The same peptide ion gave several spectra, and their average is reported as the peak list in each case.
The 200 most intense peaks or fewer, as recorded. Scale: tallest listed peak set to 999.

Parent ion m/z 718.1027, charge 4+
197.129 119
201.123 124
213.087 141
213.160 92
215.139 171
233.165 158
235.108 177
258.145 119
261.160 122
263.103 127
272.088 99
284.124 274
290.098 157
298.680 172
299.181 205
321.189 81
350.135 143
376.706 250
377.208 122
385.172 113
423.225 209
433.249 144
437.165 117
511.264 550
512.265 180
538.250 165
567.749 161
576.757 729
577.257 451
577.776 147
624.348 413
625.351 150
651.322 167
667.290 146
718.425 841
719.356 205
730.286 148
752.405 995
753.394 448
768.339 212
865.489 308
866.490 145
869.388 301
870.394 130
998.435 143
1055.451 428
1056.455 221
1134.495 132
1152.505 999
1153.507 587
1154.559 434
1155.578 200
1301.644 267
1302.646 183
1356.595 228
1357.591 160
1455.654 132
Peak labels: 423.225 is y3 | 538.250 is y4 | 667.290 is y5 | 768.339 is y6 | 869.388 is y7 | 998.435 is y8 | 1055.451 is y9 | 1152.505 is y10 | 576.757 is y10²⁺ | 1356.595 is y12 | 1455.654 is y13 | 299.181 is b3 | 511.264 is b5 | 624.348 is b6 | 752.405 is b7 | 376.706 is b7²⁺ | 865.489 is b8 | 433.249 is b8²⁺ | 1301.644 is b12 | 651.322 is b12²⁺ | 258.145 is y2-H2O | 1134.495 is y10-H2O | 567.749 is y10-H2O²⁺ | 201.123 is internal IS | 213.087 is internal PD | 213.160 is internal IV | 233.165 is internal FI-CO | 235.108 is internal DF-CO | 261.160 is internal FI | 263.103 is internal DF | 272.088 is internal SSD-H2O | 284.124 is internal PGE | 290.098 is internal SSD | 350.135 is internal SDF | 385.172 is internal PGET | 437.165 is internal SSDF | 377.208 is b7²⁺ M+1 | 512.265 is b5 M+1 | 577.257 is y10²⁺ M+1 | 625.351 is b6 M+1 | 866.490 is b8 M+1 | 870.394 is y7 M+1 | 1056.455 is y9 M+1 | 1153.507 is y10 M+1 | 1302.646 is b12 M+1 | 1357.591 is y12 M+1
Peptide call: AARPDIQISSDFIVGFPGETTEDFEK
Posterior probability: 99%
Modifications: none
Explained intensity: 80%
Taxon: Escherichia coli
Stretches of unproven order: A1-R3, P4-D5, S9-F12, G15-F16, F24-K26

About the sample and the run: The sample was obtained from Escherichia coli. The fragments were produced by HCD.